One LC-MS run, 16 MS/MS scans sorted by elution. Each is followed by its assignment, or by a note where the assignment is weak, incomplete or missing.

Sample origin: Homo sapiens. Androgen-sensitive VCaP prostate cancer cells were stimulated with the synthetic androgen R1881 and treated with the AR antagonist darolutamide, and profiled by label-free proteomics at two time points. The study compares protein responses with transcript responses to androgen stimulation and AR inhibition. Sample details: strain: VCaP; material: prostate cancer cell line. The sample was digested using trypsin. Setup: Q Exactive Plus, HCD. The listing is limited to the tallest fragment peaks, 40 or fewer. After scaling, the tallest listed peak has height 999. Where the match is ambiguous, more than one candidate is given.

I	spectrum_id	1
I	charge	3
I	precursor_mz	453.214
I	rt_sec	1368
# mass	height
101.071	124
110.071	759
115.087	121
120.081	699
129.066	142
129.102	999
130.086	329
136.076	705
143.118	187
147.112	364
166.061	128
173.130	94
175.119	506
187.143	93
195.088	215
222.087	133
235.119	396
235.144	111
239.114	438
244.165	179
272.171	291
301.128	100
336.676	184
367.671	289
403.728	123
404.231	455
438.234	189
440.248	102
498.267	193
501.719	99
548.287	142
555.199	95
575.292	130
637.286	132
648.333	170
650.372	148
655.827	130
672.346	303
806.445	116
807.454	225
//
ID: THC[+57.0215]SSLPHYQK
Probability: 99%
Calculated monoisotopic mass: 1356.6245 Da
Cleavage: one end was not made by the enzyme
Peaks accounted for:
101.071  imm Q
110.071  imm H
129.102  y1-H2O+
130.086  y1-NH3+
136.076  imm Y
147.112  y1+
239.114  b2+
336.676  y5++
438.234  y3+
555.199  b5-H2O+
575.292  y4+
672.346  y5+

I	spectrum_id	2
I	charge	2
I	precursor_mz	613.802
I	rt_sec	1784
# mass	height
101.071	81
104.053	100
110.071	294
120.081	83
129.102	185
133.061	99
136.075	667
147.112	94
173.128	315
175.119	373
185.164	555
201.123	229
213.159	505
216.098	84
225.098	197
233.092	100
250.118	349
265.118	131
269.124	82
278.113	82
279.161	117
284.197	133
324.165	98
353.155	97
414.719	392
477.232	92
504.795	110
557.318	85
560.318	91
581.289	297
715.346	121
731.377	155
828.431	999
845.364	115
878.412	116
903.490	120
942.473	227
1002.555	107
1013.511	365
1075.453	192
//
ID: no confident match

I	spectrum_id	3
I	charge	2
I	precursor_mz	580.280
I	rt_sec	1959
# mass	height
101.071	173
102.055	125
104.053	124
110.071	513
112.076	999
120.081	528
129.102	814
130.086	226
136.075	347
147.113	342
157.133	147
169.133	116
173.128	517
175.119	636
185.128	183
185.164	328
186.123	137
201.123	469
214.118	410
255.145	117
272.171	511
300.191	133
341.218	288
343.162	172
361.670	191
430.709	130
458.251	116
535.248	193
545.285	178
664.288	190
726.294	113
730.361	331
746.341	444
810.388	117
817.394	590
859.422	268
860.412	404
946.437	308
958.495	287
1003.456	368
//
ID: [+27.9949]-KGESGQSWPR
Probability: 75%
Alternative assignments: K[+27.9949]GESGQSWPR (15%)
Peaks accounted for for the first candidate:
101.071  imm Q
102.055  imm E
129.102  a1+
175.119  y1+
186.123  a2+
214.118  b2+
255.145  y2-NH3+
272.171  y2+
343.162  b3+
458.251  y3+
545.285  y4+
730.361  y6+
817.394  y7+
946.437  y8+
1003.456  y9+

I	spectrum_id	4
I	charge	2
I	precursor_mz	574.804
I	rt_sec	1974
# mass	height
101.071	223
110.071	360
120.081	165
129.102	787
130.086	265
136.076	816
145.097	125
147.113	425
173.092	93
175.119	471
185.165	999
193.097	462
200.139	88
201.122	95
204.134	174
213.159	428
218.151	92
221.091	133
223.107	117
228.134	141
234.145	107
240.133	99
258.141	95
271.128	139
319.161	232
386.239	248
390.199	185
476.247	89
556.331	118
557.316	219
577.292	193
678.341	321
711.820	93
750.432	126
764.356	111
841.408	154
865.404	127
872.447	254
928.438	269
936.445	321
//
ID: LVATNM[+15.9949]IAN[+0.9840]GK
Probability: 99%
Calculated monoisotopic mass: 1147.5907 Da
Peaks accounted for:
129.102  y1-H2O+
130.086  y1-NH3+
147.113  y1+
185.165  a2+
204.134  y2+
213.159  b2+
319.161  y3+
390.199  y4+
764.356  y7+
865.404  y8+
872.447  y9-CH4SO+
928.438  b9-NH3+
936.445  y9+

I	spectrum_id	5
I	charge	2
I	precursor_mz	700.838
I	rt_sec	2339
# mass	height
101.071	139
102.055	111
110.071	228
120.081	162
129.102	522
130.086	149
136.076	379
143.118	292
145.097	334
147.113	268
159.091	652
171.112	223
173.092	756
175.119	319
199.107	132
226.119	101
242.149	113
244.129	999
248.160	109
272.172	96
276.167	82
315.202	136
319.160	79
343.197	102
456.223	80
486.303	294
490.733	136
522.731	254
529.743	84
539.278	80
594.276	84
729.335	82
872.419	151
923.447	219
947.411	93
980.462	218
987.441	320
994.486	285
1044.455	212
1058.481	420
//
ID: TAAVAN[+0.9840]SM[+15.9949]NYLTK
Probability: 98%
Calculated monoisotopic mass: 1399.6653 Da
Peaks accounted for:
129.102  y1-H2O+
130.086  y1-NH3+
136.076  imm Y
143.118  int(AV-CO)
145.097  a2+
147.113  y1+
171.112  int(AV)
173.092  b2+
226.119  b3-H2O+
242.149  int(AAV)
244.129  b3+
248.160  y2+
315.202  a4+
343.197  b4+
529.743  y9++
872.419  y7+
923.447  y8-CH4SO+
987.441  y8+
994.486  y9-CH4SO+
1058.481  y9+

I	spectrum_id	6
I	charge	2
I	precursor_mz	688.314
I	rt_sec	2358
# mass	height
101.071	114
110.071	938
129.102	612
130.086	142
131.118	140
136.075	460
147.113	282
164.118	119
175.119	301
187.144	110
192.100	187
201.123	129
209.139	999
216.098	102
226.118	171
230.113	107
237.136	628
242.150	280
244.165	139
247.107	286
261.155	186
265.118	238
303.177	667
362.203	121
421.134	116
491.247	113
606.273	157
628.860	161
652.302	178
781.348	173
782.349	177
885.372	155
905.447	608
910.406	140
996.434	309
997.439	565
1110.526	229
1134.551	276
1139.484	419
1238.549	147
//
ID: HVSDW[+31.9898]LDETNK
Probability: 65%
Alternative assignments: other (35%)
Peaks accounted for:
110.071  imm H
129.102  y1-H2O+
130.086  y1-NH3+
147.113  y1+
209.139  a2+
237.136  b2+
261.155  y2+
362.203  y3+
421.134  int(SDW[+31.9898])
491.247  y4+
606.273  y5+
885.372  b7+
1139.484  y9+
1238.549  y10+

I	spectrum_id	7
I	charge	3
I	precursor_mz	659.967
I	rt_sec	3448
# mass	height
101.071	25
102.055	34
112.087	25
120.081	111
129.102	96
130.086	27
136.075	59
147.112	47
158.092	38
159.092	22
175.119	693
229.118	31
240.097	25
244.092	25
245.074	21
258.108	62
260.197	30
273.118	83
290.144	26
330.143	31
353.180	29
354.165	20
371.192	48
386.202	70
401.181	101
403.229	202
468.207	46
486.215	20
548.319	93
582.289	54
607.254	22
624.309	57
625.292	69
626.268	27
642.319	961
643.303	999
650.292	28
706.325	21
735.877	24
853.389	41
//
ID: KFMQDPM[+15.9949]EVFVDDETK with an M+3 precursor
Probability: 80%
Alternative assignments: other (20%)
Peaks accounted for:
101.071  imm Q
102.055  imm E
120.081  imm F
129.102  y1-H2O+
130.086  y1-NH3+
147.112  y1+
607.254  y5+
650.292  b5+
706.325  y6+
853.389  y7+

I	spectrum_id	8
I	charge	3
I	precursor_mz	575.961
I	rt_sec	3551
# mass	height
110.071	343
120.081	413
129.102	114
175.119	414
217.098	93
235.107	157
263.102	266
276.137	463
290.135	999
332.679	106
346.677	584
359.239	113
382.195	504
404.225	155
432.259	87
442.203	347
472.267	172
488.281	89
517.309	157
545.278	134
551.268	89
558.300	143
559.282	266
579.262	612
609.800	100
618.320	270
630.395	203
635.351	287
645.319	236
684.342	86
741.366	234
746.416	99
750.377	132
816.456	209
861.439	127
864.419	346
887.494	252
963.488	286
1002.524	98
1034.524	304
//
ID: [+27.9949]-RGEAHLAVNDFELAR
Probability: 85%
Alternative assignments: other (15%)
Calculated monoisotopic mass: 1724.8594 Da
Peaks accounted for:
110.071  imm H
120.081  imm F
175.119  y1+
235.107  int(DF-CO)
263.102  int(DF)
290.135  b5++
346.677  b6++
359.239  y3+
382.195  b7++
442.203  b4+
488.281  y4+
551.268  a5+
579.262  b5+
618.320  y5-NH3+
635.351  y5+
750.377  y6+
864.419  y7+
963.488  y8+
1034.524  y9+

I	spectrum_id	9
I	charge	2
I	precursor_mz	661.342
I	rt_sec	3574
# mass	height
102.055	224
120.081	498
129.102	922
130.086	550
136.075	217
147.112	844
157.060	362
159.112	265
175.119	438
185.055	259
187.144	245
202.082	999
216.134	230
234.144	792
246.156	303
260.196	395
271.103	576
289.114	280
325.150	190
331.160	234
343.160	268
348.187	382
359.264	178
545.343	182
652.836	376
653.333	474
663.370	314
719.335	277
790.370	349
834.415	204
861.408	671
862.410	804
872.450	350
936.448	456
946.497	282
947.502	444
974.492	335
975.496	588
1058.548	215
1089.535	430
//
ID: [+27.9949]-LREYEAALNSK
Probability: 55%
Alternative assignments: other (45%)
Peaks accounted for:
102.055  imm E
129.102  y1-H2O+
130.086  y1-NH3+
136.075  imm Y
147.112  y1+
216.134  y2-H2O+
234.144  y2+
331.160  y3-NH3+
348.187  y3+
719.335  b5+
790.370  b6+
861.408  b7+
946.497  a8+
974.492  b8+

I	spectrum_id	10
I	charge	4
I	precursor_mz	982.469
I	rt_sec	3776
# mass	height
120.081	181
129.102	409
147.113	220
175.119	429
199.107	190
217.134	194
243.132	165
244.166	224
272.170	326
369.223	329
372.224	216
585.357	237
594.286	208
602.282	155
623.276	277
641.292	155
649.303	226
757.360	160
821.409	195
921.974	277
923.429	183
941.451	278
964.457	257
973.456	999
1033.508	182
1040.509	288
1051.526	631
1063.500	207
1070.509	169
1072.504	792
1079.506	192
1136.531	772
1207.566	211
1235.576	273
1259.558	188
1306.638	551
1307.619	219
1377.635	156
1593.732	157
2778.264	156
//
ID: KLESPPPSTNPFLEDEPTPEM[+15.9949]EELATEKGDLDQPK with an M+2 precursor
Probability: 60%
Alternative assignments: other (40%)
Peaks accounted for:
120.081  imm F
129.102  y1-H2O+
147.113  y1+
244.166  y2+
372.224  y3+
594.286  int(PPPSTN)
602.282  int(PFLED)
649.303  y17+++
941.451  y17-CH4SO++
964.457  y17-H2O++
973.456  y17++
1040.509  y19-CH4SO++
1063.500  y19-H2O++
1072.504  y19++
2778.264  b25-NH3+

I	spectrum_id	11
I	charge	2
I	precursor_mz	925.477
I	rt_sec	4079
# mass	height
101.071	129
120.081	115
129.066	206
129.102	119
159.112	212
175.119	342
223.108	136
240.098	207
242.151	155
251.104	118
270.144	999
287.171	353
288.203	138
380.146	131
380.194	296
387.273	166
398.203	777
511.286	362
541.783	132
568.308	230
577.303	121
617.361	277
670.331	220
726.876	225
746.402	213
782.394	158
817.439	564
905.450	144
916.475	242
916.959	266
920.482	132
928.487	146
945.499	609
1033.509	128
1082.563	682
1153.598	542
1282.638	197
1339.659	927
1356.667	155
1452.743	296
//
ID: [+27.9949]-LQQLGEAHQAETEVLR
Probability: 85%
Alternative assignments: other (15%)
Calculated monoisotopic mass: 1848.9330 Da
Peaks accounted for:
101.071  imm Q
175.119  y1+
242.151  a2+
270.144  b2+
288.203  y2+
380.194  b3-H2O+
387.273  y3+
398.203  b3+
511.286  b4+
541.783  y9++
568.308  b5+
577.303  y10++
617.361  y5+
670.331  y12++
726.876  y13++
746.402  y6+
782.394  y14-NH3++
817.439  y7+
905.450  b8+
916.475  precursor-H2O++
916.959  precursor-NH3++
945.499  y8+
1033.509  b9+
1082.563  y9+
1153.598  y10+
1282.638  y11+
1339.659  y12+
1452.743  y13+

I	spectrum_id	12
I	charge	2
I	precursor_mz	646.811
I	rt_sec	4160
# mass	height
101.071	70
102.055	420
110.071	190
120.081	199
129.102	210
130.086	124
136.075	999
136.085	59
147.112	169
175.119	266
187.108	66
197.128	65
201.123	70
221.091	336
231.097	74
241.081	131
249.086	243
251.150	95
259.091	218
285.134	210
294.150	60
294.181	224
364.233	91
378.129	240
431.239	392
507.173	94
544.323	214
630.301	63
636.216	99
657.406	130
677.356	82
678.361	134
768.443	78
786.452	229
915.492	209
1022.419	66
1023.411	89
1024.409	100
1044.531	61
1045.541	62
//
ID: [+27.9949]-GYEEEIIHFK
Probability: 90%
Calculated monoisotopic mass: 1291.6085 Da
Peaks accounted for:
102.055  imm E
110.071  imm H
120.081  imm F
129.102  y1-H2O+
130.086  y1-NH3+
136.075  imm Y
147.112  y1+
221.091  a2+
231.097  int(EE-CO)
241.081  int(EE-H2O)
249.086  b2+
251.150  int(IH)
259.091  int(EE)
285.134  int(HF)
294.181  y2+
364.233  int(IIH)
378.129  b3+
431.239  y3+
507.173  b4+
544.323  y4+
636.216  b5+
657.406  y5+
768.443  y6-H2O+
786.452  y6+
915.492  y7+
1044.531  y8+
1045.541  y8+ isotope

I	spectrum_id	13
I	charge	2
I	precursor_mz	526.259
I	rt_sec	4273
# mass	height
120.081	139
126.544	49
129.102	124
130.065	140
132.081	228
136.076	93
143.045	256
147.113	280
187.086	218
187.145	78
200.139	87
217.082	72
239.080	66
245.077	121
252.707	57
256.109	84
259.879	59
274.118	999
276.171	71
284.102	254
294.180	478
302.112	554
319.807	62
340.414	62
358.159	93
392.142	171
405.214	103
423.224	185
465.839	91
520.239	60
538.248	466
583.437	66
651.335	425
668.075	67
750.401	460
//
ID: DWVLN[+0.9840]EFK
Probability: 99%
Calculated monoisotopic mass: 1050.5022 Da
Peaks accounted for:
120.081  imm F
129.102  y1-H2O+
147.113  y1+
217.082  int(N[+0.9840]E-CO)
245.077  int(N[+0.9840]E)
274.118  a2+
276.171  y2-H2O+
284.102  b2-H2O+
294.180  y2+
302.112  b2+
358.159  int(LN[+0.9840]E)
392.142  int(N[+0.9840]EF)
405.214  y3-H2O+
423.224  y3+
520.239  y4-H2O+
538.248  y4+
651.335  y5+
750.401  y6+

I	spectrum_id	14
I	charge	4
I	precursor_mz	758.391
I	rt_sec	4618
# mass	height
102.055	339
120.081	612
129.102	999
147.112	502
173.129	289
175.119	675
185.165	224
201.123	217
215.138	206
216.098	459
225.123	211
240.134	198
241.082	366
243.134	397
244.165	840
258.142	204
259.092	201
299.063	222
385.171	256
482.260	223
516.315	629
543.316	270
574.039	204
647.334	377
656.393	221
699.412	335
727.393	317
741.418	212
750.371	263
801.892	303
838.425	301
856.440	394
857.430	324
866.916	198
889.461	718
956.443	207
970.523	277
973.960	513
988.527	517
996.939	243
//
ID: EIKELENLLSQEEEENIVLEEENKK with an M+2 precursor
Probability: 90%
Calculated monoisotopic mass: 3027.5136 Da
Peaks accounted for:
102.055  a1+
129.102  y1-H2O+
147.112  y1+
215.138  a2+
225.123  b2-H2O+
243.134  b2+
482.260  b4-H2O+
647.334  y5+
801.892  y13++
838.425  b7-H2O+
856.440  b7+
889.461  y7+
970.523  y8-H2O+
973.960  y16++
988.527  y8+

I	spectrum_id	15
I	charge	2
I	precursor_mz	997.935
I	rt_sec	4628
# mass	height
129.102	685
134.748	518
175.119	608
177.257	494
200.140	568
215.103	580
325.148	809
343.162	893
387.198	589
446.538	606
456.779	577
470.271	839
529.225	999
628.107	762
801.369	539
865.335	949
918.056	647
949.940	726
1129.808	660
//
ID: [+42.0106]-ATQADLMELDM[+15.9949]AMEPDR
Probability: 20%
Alternative assignments: [+42.0106]-ATQADLM[+15.9949]ELDMAMEPDR (15%); [+42.0106]-ATQADLMELDMAM[+15.9949]EPDR (5%); other (60%)
Peaks accounted for for the first candidate:
175.119  y1+
215.103  b2+
325.148  b3-H2O+
343.162  b3+
387.198  y3+
529.225  b5+

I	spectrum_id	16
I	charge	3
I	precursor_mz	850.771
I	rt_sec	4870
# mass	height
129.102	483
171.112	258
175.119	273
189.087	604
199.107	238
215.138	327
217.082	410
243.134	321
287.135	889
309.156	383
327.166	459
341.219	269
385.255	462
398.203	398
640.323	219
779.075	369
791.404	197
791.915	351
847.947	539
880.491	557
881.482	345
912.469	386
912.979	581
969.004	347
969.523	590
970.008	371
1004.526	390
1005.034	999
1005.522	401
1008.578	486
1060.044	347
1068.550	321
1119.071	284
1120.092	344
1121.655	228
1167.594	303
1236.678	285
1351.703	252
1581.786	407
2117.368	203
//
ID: SEPTQALELTEDDIKED[-18.0106]GIVPLR
Probability: 65%
Alternative assignments: SEPTQALELTEDDIKE[-18.0106]DGIVPLR (25%)
Peaks accounted for for the first candidate:
171.112  int(GI)
175.119  y1+
189.087  a2+
199.107  int(PT)
215.138  int(LT)
217.082  b2+
243.134  int(LE)
309.156  int(PTQ-H2O)
327.166  int(PTQ)
385.255  y3+
398.203  int(PTQA)
640.323  int(PTQALE)
791.404  y14++
847.947  y15++
880.491  y8+
912.469  y16++
912.979  y16++ isotope
969.004  y17++
1004.526  y18++
1008.578  y9+
1060.044  y19-NH3++
1068.550  y19++
1119.071  y20++
1121.655  y10+
1167.594  y21++
1236.678  y11+
1351.703  y12+
1581.786  y14+